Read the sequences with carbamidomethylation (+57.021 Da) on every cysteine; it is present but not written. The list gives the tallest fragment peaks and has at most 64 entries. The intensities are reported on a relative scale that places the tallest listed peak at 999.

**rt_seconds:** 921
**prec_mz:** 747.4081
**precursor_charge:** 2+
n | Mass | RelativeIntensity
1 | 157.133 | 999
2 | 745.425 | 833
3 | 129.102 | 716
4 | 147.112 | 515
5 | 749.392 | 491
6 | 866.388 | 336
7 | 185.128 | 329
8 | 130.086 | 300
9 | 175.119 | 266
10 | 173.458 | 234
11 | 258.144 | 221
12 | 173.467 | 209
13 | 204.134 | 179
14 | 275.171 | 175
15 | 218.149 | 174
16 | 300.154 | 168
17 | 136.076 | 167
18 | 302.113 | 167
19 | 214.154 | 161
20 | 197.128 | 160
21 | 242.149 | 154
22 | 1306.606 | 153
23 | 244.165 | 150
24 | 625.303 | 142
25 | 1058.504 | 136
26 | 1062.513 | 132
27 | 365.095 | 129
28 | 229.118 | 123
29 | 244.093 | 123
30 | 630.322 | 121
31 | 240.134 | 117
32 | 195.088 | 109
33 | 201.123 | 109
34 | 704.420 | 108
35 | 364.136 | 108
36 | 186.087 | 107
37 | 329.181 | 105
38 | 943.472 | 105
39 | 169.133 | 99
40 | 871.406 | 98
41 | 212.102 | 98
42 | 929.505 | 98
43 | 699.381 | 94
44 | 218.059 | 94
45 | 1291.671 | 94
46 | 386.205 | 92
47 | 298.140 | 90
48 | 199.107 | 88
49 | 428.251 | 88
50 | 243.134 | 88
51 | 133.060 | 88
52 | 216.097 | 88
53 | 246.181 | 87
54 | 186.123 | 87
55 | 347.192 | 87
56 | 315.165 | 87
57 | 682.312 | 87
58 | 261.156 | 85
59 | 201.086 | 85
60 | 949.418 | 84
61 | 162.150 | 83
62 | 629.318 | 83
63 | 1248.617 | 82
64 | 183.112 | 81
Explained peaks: 147.112 (y1), 204.134 (y2), 275.171 (y3), 929.505 (y10), 186.123 (b2), 315.165 (b3), 428.251 (b4), 129.102 (y1-H2O), 130.086 (y1-NH3), 258.144 (y3-NH3), 1291.671 (y13-NH3), 298.140 (b3-NH3)
Possible sequences: {"KGEIHALLGENGAGK": 0.50, "KGEIHALIGENGAGK": 0.50}
Measured neutral mass: 1492.802 Da

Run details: Enzyme: trypsin. Instrument used: Orbitrap Fusion. Fragmentation used: HCD.